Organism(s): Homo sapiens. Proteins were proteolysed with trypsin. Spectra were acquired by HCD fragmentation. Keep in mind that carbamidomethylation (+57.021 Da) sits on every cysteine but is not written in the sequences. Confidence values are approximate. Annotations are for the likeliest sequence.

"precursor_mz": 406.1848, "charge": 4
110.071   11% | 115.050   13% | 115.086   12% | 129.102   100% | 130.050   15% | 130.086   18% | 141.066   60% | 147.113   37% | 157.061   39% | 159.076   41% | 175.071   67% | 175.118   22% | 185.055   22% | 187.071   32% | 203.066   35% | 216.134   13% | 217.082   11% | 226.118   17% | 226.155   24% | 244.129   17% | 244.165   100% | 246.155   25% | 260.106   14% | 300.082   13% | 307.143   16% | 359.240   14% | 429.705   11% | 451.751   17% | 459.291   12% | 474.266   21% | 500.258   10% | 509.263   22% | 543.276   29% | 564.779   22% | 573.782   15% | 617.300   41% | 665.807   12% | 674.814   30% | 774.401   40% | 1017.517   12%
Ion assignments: 147.113 = y1 +K; 244.165 = y2 +P; 459.291 = y4 +SK; 774.401 = y7 +GEE; 451.751 = y8(2+) +K; 1017.517 = y9 +D; 509.263 = y9(2+); 573.782 = y10(2+) +E; 617.300 = y11(2+) +S; 674.814 = y12(2+) +D; 187.071 = b2 +AD; 129.102 = y1-H2O; 130.086 = y1-NH3; 226.155 = y2-H2O; 500.258 = y9-H2O(2+); 564.779 = y10-H2O(2+); 665.807 = y12-H2O(2+); 159.076 = a2; 175.071 = int. DS-CO; 185.055 = int. DS-H2O; 203.066 = int. DS; 216.134 = int. SK; 217.082 = int. SE; 244.129 = int. DK
Top hit: ADSDSEDKGEESKPK
Posterior probability: 99%
Modifications: none
Formula: C64H104N18O31
Theoretical neutral mass: 1620.7115 Da
Source protein: Chromobox protein homolog 1 (CBX1, P83916)
Measured neutral mass: 1620.710 Da
Order not shown by the fragments: A1-D2, G9-E11, S12-K13